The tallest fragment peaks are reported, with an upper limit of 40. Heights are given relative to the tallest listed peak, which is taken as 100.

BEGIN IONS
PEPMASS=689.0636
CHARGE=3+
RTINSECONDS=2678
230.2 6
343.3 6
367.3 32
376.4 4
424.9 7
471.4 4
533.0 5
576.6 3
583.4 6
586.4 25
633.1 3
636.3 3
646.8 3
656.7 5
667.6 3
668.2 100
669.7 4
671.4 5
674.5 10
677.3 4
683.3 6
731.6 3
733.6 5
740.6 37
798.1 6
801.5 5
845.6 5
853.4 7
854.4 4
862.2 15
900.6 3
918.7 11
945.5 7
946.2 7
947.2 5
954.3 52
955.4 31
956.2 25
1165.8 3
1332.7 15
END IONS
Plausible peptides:
1. [TMT6plex]-IQDTNVTSEDK[TMT6plex]K[TMT6plex] (confidence 0.99)
Modified residues: a TMT 6/10/11-plex tag on the N-terminus, a TMT 6/10/11-plex tag on K11 and a TMT 6/10/11-plex tag on K12 | Molecular formula: C80[13C]12H156N19[15N]3O30 | Precursor error: +0.9 ppm | Explained intensity: 40% | Bonds covered: 9 of 11 | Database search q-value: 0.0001 | Source protein: HAUS augmin-like complex subunit 4 (HAUS4, Q9H6D7) | Order not shown by the fragments: T4-N5, S8-E9
Assigned peaks: 343.3 b1, 367.3 y2^2, 376.4 y1, 424.9 y3^2, 471.4 b2, 533.0 y5^2, 583.4 y6^2, 586.4 b3, 633.1 y7^2, 683.3 precursor-H2O^3, 731.6 y9-H2O^2, 733.6 y2, 740.6 y9^2, 798.1 y10^2, 801.5 b5, 845.6 b11^2, 862.2 y11^2, 900.6 b6, 1165.8 y6, 1332.7 b10

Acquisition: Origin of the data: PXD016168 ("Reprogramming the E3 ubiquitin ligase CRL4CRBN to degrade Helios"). The sample was prepared from Homo sapiens. The sample: run type: fraction series; strain: Jurkat; material: cells; health: T-cell acute lymphoblastic leukemia cell line; time: 4 hours; tmt channels: vehicle (DMSO) x3, ALV1 1 µM, ALV2 1 µM; fraction: 21. Enzymatic digestion was performed using trypsin. Instrument and fragmentation method: Orbitrap Fusion Lumos, CID. Expect fragment mass errors of up to 0.5 m/z.